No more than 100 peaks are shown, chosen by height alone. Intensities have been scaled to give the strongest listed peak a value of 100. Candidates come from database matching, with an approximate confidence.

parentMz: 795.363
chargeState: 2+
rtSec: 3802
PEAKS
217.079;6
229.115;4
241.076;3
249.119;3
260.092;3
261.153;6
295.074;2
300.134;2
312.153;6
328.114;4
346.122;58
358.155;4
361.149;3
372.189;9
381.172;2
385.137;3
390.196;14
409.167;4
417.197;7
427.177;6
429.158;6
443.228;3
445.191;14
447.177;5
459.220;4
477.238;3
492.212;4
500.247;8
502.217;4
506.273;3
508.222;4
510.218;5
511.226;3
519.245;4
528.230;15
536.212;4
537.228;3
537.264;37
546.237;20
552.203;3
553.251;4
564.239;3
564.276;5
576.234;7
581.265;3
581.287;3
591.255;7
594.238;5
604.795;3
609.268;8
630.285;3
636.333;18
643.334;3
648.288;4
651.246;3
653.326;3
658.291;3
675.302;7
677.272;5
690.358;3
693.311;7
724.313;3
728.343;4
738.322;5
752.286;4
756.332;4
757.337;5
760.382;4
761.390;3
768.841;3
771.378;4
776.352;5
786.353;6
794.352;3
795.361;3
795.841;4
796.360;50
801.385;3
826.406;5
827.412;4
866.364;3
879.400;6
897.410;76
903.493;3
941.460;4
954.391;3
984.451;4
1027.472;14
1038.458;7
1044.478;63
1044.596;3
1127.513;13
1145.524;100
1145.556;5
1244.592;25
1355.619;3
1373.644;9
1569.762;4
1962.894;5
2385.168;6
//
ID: SEEVTFTC(+57.02)VFENK
Chance of being right: 0.99
Formula: C69H104N16O25S
Bond coverage: 9 of 12
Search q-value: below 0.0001
Marked peaks: 261.153 = y2 | 390.196 = y3 | 537.264 = y4 | 636.333 = y5 | 897.410 = y7 | 1044.478 = y8 | 1145.524 = y9 | 1244.592 = y10 | 1373.644 = y11 | 217.079 = b2 | 346.122 = b3 | 445.191 = b4 | 546.237 = b5 | 693.311 = b6 | 954.391 = b8 | 372.189 = y3-H2O | 879.400 = y7-H2O | 1127.513 = y9-H2O | 1355.619 = y11-H2O | 328.114 = b3-H2O | 427.177 = b4-H2O | 528.230 = b5-H2O | 675.302 = b6-H2O | 417.197 = a4 | 786.353 = parent-H2O 2+ | 795.361 = parent 2+ | 361.149 = internal TC(+57.02)V | 508.222 = internal FTC(+57.02)V | 536.212 = internal C(+57.02)VFE

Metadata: The protease used was trypsin. Which instrument? timsTOF Pro.